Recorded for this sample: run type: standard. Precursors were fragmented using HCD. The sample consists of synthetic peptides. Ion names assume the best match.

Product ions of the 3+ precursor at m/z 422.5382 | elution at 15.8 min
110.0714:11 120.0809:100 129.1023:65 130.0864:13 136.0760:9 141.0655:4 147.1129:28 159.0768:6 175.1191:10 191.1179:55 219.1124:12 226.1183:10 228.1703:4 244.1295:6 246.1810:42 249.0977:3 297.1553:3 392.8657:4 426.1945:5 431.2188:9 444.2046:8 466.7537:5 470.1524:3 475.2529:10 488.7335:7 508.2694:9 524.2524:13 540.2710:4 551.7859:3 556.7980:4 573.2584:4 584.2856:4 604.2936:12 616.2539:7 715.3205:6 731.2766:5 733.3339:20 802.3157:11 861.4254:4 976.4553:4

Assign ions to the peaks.
- 147.1129: y1
- 246.1810: y2
- 475.2529: y5
- 604.2936: y6
- 733.3339: y7
- 861.4254: y8
- 431.2188: y8^2
- 976.4553: y9
- 488.7335: y9^2
- 524.2524: y10^2
- 219.1124: b2
- 129.1023: y1-H2O
- 130.0864: y1-NH3
- 228.1703: y2-H2O
- 715.3205: y7-H2O
- 444.2046: b9-H2O^2
- 191.1179: a2
- 244.1295: internal-DK
- 120.0809: imm. F

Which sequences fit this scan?
AFADKEEGGDVK
Assignment confidence: 0.99

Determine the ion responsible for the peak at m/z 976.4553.
Peak at m/z 976.4553, assigned y9: the last 9 residues (DKEEGGDVK), charge 1+.

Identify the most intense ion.
For m/z 120.0809, the assignment is imm. F: the immonium ion of phenylalanine.

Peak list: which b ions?
b2.

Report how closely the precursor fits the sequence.
Using the theoretical m/z of 422.5385, one obtains an error of -0.6 ppm.